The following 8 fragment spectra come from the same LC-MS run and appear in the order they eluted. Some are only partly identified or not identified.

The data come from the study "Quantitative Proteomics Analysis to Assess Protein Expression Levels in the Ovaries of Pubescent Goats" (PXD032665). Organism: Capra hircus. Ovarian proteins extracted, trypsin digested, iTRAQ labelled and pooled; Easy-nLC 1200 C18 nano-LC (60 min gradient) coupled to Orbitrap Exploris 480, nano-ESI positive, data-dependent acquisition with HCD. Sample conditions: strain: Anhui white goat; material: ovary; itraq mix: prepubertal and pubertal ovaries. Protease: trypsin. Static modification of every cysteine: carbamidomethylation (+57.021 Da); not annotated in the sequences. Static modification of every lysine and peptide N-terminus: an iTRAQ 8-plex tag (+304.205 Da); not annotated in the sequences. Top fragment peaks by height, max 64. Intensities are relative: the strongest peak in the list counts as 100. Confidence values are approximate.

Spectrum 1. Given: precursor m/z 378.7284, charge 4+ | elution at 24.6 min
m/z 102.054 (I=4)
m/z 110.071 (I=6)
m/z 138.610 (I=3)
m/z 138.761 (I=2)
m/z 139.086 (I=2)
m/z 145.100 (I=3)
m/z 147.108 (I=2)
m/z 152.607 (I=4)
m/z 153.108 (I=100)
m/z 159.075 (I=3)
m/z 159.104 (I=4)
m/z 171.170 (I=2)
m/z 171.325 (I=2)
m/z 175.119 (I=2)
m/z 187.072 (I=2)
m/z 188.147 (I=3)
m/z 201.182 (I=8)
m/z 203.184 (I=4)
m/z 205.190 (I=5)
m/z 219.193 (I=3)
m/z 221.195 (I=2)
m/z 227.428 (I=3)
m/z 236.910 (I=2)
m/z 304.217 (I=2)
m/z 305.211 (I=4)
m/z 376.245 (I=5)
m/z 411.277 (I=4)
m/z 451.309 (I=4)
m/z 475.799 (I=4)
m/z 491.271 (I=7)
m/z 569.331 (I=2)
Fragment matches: b2 (491.271), b1 (376.245), y4++ (411.277), y5++ (475.799), imm E (102.054), intact tag (305.211), y1 (451.309), y2++ (304.217)
Call: ADAETLRK, very likely
Calculated mass: 1510.8929 Da
Precursor error: -5.5 ppm
Intensity explained: 17%
Precursor neutral mass: 1510.884 Da

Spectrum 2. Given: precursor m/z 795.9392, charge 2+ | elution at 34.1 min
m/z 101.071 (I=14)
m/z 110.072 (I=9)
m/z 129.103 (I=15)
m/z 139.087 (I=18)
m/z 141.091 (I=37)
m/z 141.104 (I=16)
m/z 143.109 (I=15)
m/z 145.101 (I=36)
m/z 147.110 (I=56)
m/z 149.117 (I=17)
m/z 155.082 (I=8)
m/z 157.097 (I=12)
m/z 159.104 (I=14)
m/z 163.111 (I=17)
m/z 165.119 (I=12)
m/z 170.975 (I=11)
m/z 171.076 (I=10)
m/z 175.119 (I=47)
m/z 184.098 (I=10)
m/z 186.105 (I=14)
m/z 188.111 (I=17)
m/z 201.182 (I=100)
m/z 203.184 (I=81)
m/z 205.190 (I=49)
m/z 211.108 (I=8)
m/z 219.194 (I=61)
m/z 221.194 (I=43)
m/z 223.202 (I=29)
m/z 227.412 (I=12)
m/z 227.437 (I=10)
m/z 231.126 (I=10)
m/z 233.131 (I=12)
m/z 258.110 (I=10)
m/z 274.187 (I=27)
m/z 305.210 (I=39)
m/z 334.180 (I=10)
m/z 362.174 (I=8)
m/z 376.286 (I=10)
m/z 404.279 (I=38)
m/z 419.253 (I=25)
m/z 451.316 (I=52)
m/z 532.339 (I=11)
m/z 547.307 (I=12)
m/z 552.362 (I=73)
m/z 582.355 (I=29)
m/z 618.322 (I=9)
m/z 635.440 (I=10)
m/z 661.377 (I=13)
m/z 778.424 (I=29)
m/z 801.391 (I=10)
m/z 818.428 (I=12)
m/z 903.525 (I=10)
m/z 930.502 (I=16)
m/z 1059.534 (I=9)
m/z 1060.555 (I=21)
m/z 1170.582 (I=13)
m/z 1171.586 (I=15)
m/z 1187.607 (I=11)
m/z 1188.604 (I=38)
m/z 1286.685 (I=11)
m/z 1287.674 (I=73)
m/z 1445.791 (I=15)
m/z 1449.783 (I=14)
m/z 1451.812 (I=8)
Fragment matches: y1 (175.119), intact tag (305.210), b1 (404.279), y2 (274.187), y8 (930.502), y10-NH3 isotope (1171.586), imm Q (101.071), b3 (661.377), y10-NH3 (1170.582), y10 (1187.607), b2 (532.339), a1 (376.286), y5 (618.322), y9 (1059.534)
Call: VQELQASQEVR, very likely
Calculated mass: 1589.8680 Da
Precursor error: -2.6 ppm
Intensity explained: 18%
Precursor neutral mass: 1589.864 Da

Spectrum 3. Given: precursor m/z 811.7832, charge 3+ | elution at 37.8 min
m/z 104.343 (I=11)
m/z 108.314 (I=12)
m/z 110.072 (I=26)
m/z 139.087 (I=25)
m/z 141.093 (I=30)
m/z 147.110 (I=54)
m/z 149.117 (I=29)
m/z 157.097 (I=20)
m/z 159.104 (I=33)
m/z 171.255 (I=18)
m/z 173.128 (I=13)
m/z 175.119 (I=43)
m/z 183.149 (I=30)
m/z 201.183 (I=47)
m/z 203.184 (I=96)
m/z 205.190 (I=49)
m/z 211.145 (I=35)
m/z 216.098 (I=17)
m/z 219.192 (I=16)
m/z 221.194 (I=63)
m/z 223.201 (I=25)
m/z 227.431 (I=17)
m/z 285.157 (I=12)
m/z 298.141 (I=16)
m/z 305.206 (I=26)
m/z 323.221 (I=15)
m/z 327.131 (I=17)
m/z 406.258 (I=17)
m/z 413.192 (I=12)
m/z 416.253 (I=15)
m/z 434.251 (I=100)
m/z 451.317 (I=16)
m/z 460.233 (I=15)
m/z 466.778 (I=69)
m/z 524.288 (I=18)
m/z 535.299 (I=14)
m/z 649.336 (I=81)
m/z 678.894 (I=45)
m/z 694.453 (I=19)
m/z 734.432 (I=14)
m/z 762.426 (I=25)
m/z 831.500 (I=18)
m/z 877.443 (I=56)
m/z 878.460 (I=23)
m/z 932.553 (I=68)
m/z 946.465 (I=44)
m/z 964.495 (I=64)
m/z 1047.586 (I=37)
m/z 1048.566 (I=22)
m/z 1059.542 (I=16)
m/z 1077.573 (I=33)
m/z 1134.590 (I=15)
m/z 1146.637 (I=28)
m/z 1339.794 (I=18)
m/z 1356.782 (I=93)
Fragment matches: b1 (434.251), y9 (1356.782), b3 (649.336), y5++ (466.778), y5 (932.553), b6 (964.495), b5 (877.443), y9++ (678.894), b6-H2O (946.465), y1 (175.119), y6 (1047.586), b7 (1077.573), y7 (1146.637), imm H (110.072), b4 (762.426), y3 (694.453), y4 (831.500), y6++ (524.288), internal TN (216.098), a1 (406.258), b7-H2O (1059.542), y4++ (416.253), b2 (535.299), a4 (734.432)
Call: ETNLDSLPLVDTHSKR, near certain
Calculated mass: 2432.3485 Da
Precursor error: -8.5 ppm
Intensity explained: 54%
Protein match: Vimentin (VIM, A0A8C2RX05)
Precursor neutral mass: 2432.328 Da

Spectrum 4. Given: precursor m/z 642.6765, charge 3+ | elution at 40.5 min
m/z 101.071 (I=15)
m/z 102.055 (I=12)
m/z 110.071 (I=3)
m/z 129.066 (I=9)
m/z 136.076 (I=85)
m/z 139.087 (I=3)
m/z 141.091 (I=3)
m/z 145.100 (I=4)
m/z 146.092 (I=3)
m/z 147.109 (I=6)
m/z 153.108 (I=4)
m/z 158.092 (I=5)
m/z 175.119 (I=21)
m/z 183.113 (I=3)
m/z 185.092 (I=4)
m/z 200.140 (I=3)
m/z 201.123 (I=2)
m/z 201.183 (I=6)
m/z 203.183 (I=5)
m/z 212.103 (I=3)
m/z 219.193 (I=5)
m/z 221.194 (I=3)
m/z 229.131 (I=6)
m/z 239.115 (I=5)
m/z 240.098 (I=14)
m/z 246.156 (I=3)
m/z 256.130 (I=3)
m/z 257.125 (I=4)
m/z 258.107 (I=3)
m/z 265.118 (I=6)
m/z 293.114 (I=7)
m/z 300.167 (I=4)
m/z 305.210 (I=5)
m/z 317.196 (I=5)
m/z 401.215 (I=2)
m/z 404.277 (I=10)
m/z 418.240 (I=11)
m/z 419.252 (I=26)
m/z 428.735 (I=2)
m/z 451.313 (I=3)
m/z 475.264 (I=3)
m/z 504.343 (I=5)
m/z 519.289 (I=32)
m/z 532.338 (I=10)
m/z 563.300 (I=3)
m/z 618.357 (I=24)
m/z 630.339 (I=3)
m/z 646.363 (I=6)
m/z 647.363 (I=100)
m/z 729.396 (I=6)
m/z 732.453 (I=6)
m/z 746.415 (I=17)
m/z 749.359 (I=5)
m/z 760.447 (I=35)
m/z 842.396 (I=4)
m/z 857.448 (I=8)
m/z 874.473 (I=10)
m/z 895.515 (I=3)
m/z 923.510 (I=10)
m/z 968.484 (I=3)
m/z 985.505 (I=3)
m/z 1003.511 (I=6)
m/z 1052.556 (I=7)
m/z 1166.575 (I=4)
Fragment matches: b3 (647.363), imm Y (136.076), b4 (760.447), y5 (519.289), b1 (419.252), y6 (618.357), y1 (175.119), y7 (746.415), imm Q (101.071), internal EQ-H2O (240.098), imm E (102.055), y4 (418.240), b2 (532.338), y8 (874.473), b5 (923.510), y8-NH3 (857.448), b6 (1052.556), internal YE (293.114), internal YE-CO (265.118), y9 (1003.511), a4 (732.453), y2-NH3 (229.131), y7-NH3 (729.396), y1-NH3 (158.092), intact tag (305.210), y3 (317.196), a2 (504.343), internal QQ (257.125), y3-NH3 (300.167), y10 (1166.575), y2 (246.156), b3-NH3 (630.339), a5 (895.515), internal EQ (258.107), internal VT-H2O (183.113), y9-H2O (985.505), y4-NH3 (401.215), y8-H2O++ (428.735), internal VT (201.123)
Call: NLDIYEQQVTTAAR, near certain
Calculated mass: 1925.0161 Da
Precursor error: -4.4 ppm
Intensity explained: 83%
Precursor neutral mass: 1925.008 Da

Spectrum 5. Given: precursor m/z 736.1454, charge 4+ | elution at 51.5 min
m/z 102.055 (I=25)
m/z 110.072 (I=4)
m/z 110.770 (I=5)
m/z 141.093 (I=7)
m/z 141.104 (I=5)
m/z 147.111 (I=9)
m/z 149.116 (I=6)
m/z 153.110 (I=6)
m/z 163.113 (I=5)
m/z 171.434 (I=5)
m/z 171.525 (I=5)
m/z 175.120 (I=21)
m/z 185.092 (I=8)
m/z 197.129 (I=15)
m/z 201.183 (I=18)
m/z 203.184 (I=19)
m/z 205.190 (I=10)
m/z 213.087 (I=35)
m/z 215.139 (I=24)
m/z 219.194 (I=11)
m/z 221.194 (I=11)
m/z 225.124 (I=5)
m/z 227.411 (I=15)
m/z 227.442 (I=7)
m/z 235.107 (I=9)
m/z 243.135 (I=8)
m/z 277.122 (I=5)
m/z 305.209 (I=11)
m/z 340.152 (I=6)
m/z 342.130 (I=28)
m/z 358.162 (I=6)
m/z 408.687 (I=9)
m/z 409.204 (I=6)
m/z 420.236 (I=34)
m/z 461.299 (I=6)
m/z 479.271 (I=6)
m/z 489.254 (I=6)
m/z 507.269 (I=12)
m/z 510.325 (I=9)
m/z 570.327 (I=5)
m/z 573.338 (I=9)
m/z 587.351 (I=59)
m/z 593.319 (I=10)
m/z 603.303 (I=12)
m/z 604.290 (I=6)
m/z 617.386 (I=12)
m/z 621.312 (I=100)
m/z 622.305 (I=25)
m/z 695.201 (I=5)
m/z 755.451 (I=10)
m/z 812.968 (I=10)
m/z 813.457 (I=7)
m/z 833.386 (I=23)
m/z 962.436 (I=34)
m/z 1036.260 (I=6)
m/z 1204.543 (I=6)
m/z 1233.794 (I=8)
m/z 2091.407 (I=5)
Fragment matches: b3 (621.312), y5 (587.351), internal PD (213.087), b6 (962.436), b1 (420.236), internal PDE (342.130), imm E (102.055), internal TL (215.139), b5 (833.386), y1 (175.120), internal TL-H2O (197.129), b3-H2O (603.303), b2 (507.269), y8++ (617.386), intact tag (305.209), y11++ (812.968), y10++ (755.451), a3 (593.319), y6++ (510.325), internal PD-CO (185.092), y8 (1233.794), internal EI (243.135), a2 (479.271), b2-H2O (489.254), internal DEI (358.162), b3-NH3 (604.290), b8 (1204.543), y5-NH3 (570.327), internal EI-H2O (225.124)
Call: DSNPDEIEIDFETLKPTTLR, near certain
Calculated mass: 2940.5542 Da
Precursor error: -0.6 ppm
Intensity explained: 69%
Precursor neutral mass: 2940.552 Da

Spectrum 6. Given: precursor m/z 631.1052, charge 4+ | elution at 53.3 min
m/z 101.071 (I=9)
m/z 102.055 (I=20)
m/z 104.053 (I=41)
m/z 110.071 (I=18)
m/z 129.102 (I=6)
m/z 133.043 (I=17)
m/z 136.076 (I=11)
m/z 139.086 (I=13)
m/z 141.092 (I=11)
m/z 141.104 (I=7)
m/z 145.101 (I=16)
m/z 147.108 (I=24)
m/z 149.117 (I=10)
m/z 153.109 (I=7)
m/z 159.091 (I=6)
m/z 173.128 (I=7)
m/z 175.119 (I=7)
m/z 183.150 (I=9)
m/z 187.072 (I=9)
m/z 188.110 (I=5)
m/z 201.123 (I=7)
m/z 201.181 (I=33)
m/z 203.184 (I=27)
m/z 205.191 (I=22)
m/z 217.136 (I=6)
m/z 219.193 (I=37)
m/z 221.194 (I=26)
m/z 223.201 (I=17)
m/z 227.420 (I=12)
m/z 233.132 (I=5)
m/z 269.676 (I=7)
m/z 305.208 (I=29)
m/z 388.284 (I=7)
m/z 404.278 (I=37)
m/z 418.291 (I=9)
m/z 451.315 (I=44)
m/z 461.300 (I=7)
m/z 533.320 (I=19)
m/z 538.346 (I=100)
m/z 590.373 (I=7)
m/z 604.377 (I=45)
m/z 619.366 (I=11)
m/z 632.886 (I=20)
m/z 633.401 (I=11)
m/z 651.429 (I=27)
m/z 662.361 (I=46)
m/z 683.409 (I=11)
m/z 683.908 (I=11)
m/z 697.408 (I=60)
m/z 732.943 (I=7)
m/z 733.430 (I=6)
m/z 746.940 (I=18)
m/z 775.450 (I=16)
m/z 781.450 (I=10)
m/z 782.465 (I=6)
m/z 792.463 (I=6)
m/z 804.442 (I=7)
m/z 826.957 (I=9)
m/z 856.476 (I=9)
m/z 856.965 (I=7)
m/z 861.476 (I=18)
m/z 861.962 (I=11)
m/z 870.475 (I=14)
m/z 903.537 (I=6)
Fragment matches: y2 (538.346), b7++ (697.408), b3 (662.361), b5++ (604.377), y1 (451.315), imm M (104.053), b1 (404.278), intact tag (305.208), y3 (651.429), b6++ (632.886), imm E (102.055), b2 (533.320), b8++ (746.940), b10-H2O++ (861.476), imm C(cam) (133.043), b4 (775.450), b10++ (870.475), internal KGE (619.366), b10-NH3++ (861.962), internal GE (187.072), b9++ (826.957), internal IS (201.123), internal IS-CO (173.128), y2++ (269.676), y4 (782.465)
Call: VEEIKGEVCSMISK, near certain
Calculated mass: 2520.4060 Da
Precursor error: -5.7 ppm
Intensity explained: 58%
Precursor neutral mass: 2520.392 Da

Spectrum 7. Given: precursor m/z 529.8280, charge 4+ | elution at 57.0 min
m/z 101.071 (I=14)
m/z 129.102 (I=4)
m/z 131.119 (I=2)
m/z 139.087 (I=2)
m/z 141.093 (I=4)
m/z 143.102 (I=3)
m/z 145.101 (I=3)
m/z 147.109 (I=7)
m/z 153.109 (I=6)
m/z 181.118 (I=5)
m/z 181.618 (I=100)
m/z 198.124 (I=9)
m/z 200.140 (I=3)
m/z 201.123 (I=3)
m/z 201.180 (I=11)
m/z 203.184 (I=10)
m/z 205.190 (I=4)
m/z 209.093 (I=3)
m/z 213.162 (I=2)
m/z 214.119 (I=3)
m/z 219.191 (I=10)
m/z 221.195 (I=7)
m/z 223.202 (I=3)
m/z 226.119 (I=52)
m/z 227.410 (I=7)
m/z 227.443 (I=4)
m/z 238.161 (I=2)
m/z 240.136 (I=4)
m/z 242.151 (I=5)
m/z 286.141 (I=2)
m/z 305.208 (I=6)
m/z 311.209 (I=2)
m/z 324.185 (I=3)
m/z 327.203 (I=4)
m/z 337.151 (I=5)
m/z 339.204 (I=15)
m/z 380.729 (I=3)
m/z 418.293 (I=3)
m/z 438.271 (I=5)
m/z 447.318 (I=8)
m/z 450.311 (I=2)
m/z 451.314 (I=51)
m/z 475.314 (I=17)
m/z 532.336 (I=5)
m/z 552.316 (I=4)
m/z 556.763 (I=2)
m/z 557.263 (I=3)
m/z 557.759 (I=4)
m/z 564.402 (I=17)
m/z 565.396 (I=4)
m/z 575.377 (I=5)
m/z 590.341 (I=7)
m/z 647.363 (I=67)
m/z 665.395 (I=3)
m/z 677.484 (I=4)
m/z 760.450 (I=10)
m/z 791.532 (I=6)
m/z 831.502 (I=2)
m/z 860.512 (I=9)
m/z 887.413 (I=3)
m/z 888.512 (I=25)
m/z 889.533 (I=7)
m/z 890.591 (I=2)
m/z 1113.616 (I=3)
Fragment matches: b4 (647.363), y1 (451.314), b2 (475.314), a2 (447.318), b3 (532.336), internal LGD (286.141)
Call: GLGDCLVKITK, likely; alternatively GLGDLCVKITK, long shot
Precursor neutral mass: 2115.283 Da

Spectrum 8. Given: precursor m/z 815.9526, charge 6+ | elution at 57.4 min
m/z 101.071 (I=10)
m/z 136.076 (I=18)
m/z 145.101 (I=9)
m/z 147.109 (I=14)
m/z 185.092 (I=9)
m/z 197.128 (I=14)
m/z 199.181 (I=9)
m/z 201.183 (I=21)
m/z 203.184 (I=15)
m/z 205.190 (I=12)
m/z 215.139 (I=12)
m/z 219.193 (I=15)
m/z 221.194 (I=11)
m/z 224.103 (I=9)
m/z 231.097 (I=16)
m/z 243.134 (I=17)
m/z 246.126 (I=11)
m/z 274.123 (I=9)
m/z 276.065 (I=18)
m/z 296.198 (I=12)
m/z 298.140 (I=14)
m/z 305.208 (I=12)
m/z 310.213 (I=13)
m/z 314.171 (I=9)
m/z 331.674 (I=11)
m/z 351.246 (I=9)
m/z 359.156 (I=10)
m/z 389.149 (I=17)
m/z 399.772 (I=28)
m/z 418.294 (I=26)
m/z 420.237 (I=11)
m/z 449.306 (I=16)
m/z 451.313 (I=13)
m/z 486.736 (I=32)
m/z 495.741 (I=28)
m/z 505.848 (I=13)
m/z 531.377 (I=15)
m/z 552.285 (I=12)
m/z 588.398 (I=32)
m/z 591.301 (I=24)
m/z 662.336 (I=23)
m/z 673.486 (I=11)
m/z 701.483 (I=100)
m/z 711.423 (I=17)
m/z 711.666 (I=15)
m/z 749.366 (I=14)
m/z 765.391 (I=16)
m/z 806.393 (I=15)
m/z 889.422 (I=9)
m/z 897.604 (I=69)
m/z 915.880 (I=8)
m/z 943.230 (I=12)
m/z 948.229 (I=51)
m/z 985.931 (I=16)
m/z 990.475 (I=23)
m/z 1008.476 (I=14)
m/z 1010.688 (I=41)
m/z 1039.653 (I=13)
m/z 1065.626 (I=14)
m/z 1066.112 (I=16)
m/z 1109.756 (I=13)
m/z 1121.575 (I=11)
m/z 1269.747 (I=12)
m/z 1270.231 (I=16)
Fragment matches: y19+++ (948.229), b3 (591.301), b4 (662.336), b8-H2O (990.475), imm Y (136.076), internal LDC (389.149), y20+++ (985.931), b6 (806.393), b8 (1008.476), b5 (749.366), y1 (451.313), y12++ (1039.653), b1 (420.237), b9 (1121.575), imm Q (101.071), internal LEA (314.171), b7-H2O (889.422), y18+++ (915.880)
Call: DGNASGTTLLEALDCILPPTRPTDKPLRLPLQDVYK, very likely
Calculated mass: 4889.7093 Da
Precursor error: -7.6 ppm
Intensity explained: 26%
Precursor neutral mass: 4889.672 Da